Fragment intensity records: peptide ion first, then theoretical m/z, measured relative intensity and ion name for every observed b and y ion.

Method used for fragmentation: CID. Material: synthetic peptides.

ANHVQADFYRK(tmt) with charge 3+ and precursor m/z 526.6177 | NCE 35
  266.692 <1.0> y2^2
  323.146 <6.0> b3
  376.276 <2.0> y1
  422.215 <45.0> b4
  479.271 <3.0> y5^2
  514.790 <100.0> y6^2
  550.273 <1.0> b5
  578.819 <25.0> y7^2
  601.789 <2.0> b10^2
  621.310 <1.0> b6
  628.353 <41.0> y8^2
  696.883 <7.0> y9^2
  736.337 <5.0> b7
  883.406 <1.0> b8

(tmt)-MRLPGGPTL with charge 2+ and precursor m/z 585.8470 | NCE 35
  233.150 <3.0> y2
  330.202 <14.0> y3
  361.211 <8.0> b1
  364.228 <3.0> b4^2
  387.224 <5.0> y4
  392.739 <19.0> b5^2
  421.249 <22.0> b6^2
  444.245 <3.0> y5
  469.776 <21.0> b7^2
  517.312 <32.0> b2
  520.300 <100.0> b8^2
  541.298 <58.0> y6
  630.396 <19.0> b3
  654.382 <13.0> y7
  727.449 <1.0> b4
  784.470 <7.0> b5
  810.483 <13.0> y8
  841.492 <19.0> b6
  1039.592 <3.0> b8

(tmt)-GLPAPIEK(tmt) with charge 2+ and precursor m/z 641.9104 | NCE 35
  287.192 <27.0> b1
  358.231 <3.0> y4^2
  376.276 <15.0> y1
  400.276 <52.0> b2
  442.276 <1.0> y6^2
  497.328 <2.0> b3
  498.818 <1.0> y7^2
  505.318 <10.0> y2
  568.366 <19.0> b4
  618.402 <2.0> y3
  715.455 <37.0> y4
  778.502 <4.0> b6
  786.492 <6.0> y5
  883.545 <100.0> y6
  907.545 <10.0> b7
  996.629 <4.0> y7

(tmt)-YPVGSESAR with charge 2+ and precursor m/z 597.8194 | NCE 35
  175.119 <3.0> y1
  333.188 <11.0> y3
  393.234 <44.0> b1
  401.706 <1.0> y8^2
  490.286 <2.0> b2
  549.263 <3.0> y5
  606.284 <4.0> y6
  646.376 <5.0> b4
  705.353 <3.0> y7
  733.408 <5.0> b5
  802.405 <100.0> y8
  862.451 <16.0> b6
  949.483 <5.0> b7
  1020.520 <7.0> b8

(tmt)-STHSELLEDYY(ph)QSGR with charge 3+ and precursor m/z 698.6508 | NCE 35
  232.140 <5.0> y2
  278.158 <5.0> b3^2
  317.202 <3.0> b1
  319.172 <8.0> y3
  321.674 <7.0> b4^2
  345.634 <7.0> y5^2
  386.195 <65.0> b5^2
  418.250 <8.0> b2
  427.166 <9.0> y6^2
  442.737 <100.0> b6^2
  447.231 <13.0> y4
  484.679 <2.0> y7^2
  499.279 <59.0> b7^2
  549.200 <10.0> y8^2
  555.309 <15.0> b3
  563.801 <73.0> b8^2
  605.742 <9.0> y9^2
  621.314 <96.0> b9^2
  642.341 <25.0> b4
  662.284 <33.0> y10^2
  690.261 <54.0> y5
  702.846 <4.0> b10^2
  770.322 <11.0> y12^2
  771.383 <13.0> b5
  824.361 <20.0> b11^2
  838.851 <10.0> y13^2
  853.324 <33.0> y6
  884.468 <14.0> b6
  888.390 <13.0> b12^2
  889.375 <6.0> y14^2
  931.906 <9.0> b13^2
  960.417 <15.0> b14^2
  968.351 <67.0> y7
  997.552 <7.0> b7
  1097.394 <32.0> y8
  1126.594 <4.0> b8
  1210.478 <14.0> y9
  1241.621 <11.0> b9
  1323.562 <3.0> y10

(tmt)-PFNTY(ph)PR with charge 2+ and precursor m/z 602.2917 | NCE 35
  175.119 <19.0> y1
  272.172 <35.0> y2
  327.223 <6.0> b1
  365.650 <2.0> y5^2
  439.184 <3.0> y6^2
  474.291 <65.0> b2
  515.201 <38.0> y3
  588.334 <63.0> b3
  616.249 <46.0> y4
  689.382 <48.0> b4
  730.292 <55.0> y5
  877.360 <36.0> y6
  932.412 <100.0> b5
  1029.464 <93.0> b6

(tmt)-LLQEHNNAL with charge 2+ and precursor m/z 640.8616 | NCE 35
  343.254 <2.0> b1
  425.753 <13.0> b5^2
  431.225 <1.0> y4
  456.338 <4.0> b2
  482.774 <26.0> b6^2
  539.796 <62.0> b7^2
  568.284 <5.0> y5
  575.314 <100.0> b8^2
  584.397 <15.0> b3
  697.326 <2.0> y6
  713.440 <15.0> b4
  850.498 <17.0> b5
  938.469 <1.0> y8
  964.541 <3.0> b6

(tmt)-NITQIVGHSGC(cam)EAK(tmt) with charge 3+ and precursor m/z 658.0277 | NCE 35
  344.213 <8.0> b1
  376.276 <21.0> y1
  440.723 <1.0> y6^2
  447.313 <37.0> y2
  457.297 <9.0> b2
  509.253 <22.0> y7^2
  537.764 <29.0> y8^2
  546.822 <31.0> b8^2
  558.345 <10.0> b3
  576.355 <40.0> y3
  587.298 <16.0> y9^2
  590.338 <66.0> b9^2
  618.849 <9.0> b10^2
  643.840 <8.0> y10^2
  686.403 <48.0> b4
  698.864 <19.0> b11^2
  736.386 <22.0> y4
  758.393 <7.0> y12^2
  763.385 <29.0> b12^2
  793.408 <84.0> y5
  798.904 <15.0> b13^2
  799.488 <66.0> b5
  814.935 <3.0> y13^2
  880.440 <100.0> y6
  898.556 <63.0> b6
  955.577 <69.0> b7
  1017.498 <8.0> y7
  1074.520 <19.0> y8
  1092.636 <4.0> b8
  1173.588 <5.0> y9

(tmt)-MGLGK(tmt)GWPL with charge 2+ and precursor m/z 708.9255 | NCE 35
  229.155 <3.0> y2
  361.211 <3.0> b1
  415.234 <2.0> y3
  418.232 <3.0> b2
  472.255 <1.0> y4
  473.301 <7.0> b5^2
  501.812 <15.0> b6^2
  531.316 <10.0> b3
  588.338 <10.0> b4
  594.852 <100.0> b7^2
  643.378 <33.0> b8^2
  829.513 <4.0> y5
  886.535 <7.0> y6
  945.596 <2.0> b5
  999.619 <2.0> y7
  1002.617 <2.0> b6
  1056.640 <7.0> y8
  1188.696 <9.0> b7

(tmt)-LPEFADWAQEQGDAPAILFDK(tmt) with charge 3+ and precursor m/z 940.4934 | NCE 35
  343.254 <20.0> b1
  376.276 <24.0> y1
  432.773 <2.0> y5^2
  440.307 <2.0> b2
  468.292 <1.0> y6^2
  491.303 <20.0> y2
  516.818 <39.0> y7^2
  552.337 <6.0> y8^2
  569.350 <10.0> b3
  638.371 <59.0> y3
  702.390 <9.0> y11^2
  716.418 <5.0> b4
  751.455 <64.0> y4
  766.912 <7.0> y12^2
  787.455 <12.0> b5
  830.941 <7.0> y13^2
  864.539 <17.0> y5
  866.459 <16.0> y14^2
  902.482 <15.0> b6
  959.499 <3.0> y15^2
  1032.629 <100.0> y7
  1088.561 <24.0> b7
  1103.666 <17.0> y8
  1126.065 <3.0> y18^2
  1159.599 <22.0> b8
  1190.587 <2.0> y19^2
  1218.693 <8.0> y9
  1239.113 <1.0> y20^2
  1275.715 <14.0> y10
  1287.657 <18.0> b9
  1403.773 <5.0> y11
  1416.700 <11.0> b10
  1532.816 <1.0> y12
  1544.758 <3.0> b11
  1716.807 <4.0> b13
  1787.844 <20.0> b14